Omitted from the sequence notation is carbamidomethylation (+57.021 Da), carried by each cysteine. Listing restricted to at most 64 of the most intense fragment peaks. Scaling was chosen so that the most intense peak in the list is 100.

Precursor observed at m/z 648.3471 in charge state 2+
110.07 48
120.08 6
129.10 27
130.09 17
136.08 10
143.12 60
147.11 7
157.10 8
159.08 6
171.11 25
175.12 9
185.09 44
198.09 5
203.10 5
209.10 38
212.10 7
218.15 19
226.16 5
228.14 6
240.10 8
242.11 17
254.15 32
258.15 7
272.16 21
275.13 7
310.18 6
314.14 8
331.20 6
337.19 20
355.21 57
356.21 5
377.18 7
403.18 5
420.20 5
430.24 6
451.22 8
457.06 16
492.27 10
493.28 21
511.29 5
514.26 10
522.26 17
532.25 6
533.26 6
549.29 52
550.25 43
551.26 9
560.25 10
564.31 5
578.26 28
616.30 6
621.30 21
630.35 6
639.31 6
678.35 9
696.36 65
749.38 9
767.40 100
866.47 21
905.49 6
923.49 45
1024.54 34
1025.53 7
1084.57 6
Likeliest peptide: GLTTGVAFGHHAK [confident]
Elemental formula: C58H90N18O16
Precursor mass error: +1.1 ppm
Intensity explained: 68%
Cleavages seen: 11 of 12
Protein's organism: Homo sapiens
Order not shown by the fragments: G1-L2
Identified fragments: 147.11 y1 +K, 218.15 y2 +A, 355.21 y3 +H, 492.27 y4 +H, 549.29 y5 +G, 696.36 y6 +F, 767.40 y7 +A, 866.47 y8 +V, 923.49 y9 +G, 1024.54 y10 +T, 171.11 b2 +GL, 272.16 b3 +T, 430.24 b5 +TG, 129.10 y1-18, 130.09 y1-17, 254.15 b3-18, 511.29 b6-18, 143.12 a2, 157.10 internal-GV, 159.08 internal-TG, 185.09 internal-TT-18, 203.10 internal-TT, 209.10 internal-HA, 228.14 internal-GVA, 258.15 internal-TGV, 275.13 internal-HH, 403.18 internal-GHHA, 110.07 H immonium, 120.08 F immonium

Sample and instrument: The biological source of the sample is Homo sapiens. Precursor fragmentation: HCD.